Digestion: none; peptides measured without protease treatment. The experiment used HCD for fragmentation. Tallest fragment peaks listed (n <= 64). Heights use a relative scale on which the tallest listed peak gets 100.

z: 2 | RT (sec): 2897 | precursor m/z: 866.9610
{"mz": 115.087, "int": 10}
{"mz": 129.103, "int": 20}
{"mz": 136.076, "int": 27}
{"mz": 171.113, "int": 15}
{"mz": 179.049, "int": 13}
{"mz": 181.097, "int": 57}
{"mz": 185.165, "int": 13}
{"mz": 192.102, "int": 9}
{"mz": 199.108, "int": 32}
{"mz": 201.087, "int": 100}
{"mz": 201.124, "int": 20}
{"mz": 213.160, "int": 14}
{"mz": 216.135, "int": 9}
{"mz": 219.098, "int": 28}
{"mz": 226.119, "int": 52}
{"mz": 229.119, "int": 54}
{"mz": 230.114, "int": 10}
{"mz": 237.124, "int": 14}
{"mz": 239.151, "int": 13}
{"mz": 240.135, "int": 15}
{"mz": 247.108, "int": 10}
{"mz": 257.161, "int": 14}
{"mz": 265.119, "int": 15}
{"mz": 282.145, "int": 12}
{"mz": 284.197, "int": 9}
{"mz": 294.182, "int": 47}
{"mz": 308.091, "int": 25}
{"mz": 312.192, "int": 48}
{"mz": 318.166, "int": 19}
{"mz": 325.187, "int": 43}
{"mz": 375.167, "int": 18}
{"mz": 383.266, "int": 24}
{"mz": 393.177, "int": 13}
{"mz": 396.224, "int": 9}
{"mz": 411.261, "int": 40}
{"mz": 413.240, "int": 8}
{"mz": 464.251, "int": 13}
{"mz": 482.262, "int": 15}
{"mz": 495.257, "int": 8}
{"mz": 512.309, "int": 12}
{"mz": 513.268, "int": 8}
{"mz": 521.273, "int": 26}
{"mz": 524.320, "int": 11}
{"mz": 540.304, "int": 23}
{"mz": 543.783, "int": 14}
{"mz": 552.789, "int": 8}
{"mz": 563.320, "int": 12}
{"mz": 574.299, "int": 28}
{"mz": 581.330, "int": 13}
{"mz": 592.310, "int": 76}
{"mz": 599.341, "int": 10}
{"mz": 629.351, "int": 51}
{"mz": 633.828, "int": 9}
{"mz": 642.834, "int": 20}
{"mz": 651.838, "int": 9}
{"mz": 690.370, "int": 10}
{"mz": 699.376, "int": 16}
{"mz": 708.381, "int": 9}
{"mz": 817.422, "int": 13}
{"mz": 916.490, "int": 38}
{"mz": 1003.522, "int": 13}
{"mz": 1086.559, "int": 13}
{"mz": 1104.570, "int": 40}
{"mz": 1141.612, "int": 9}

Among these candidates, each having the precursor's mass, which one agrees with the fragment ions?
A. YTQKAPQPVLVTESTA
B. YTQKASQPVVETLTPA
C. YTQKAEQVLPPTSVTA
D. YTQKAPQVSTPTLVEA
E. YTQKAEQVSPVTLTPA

D
Compare the matched b and y ions: 7 for A, 6 for B, 5 for C, 15 for D and 5 for E.

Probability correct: 99%
What each peak is: {"219.098": "y2", "318.166": "y3", "629.351": "y6", "1141.612": "y11", "265.119": "b2", "393.177": "b3", "521.273": "b4", "592.310": "b5", "817.422": "b7", "916.490": "b8", "1003.522": "b9", "1104.570": "b10", "552.789": "b10++", "651.838": "b12++", "708.381": "b13++", "201.087": "y2-H2O", "413.240": "y4-H2O", "247.108": "b2-H2O", "375.167": "b3-H2O", "574.299": "b5-H2O", "1086.559": "b10-H2O", "543.783": "b10-H2O++", "642.834": "b12-H2O++", "699.376": "b13-H2O++", "237.124": "a2", "171.113": "TP-CO internal", "181.097": "TP-H2O internal", "185.165": "LV-CO internal", "199.108": "TP internal", "201.124": "VE-CO internal", "213.160": "LV internal", "226.119": "PQ internal", "229.119": "VE internal", "230.114": "TQ internal", "257.161": "QK internal", "294.182": "PTL-H2O internal", "312.192": "PTL internal", "325.187": "PQV internal", "396.224": "APQV internal", "411.261": "PTLV internal", "513.268": "PQVST internal", "540.304": "PTLVE internal", "136.076": "Y immonium"}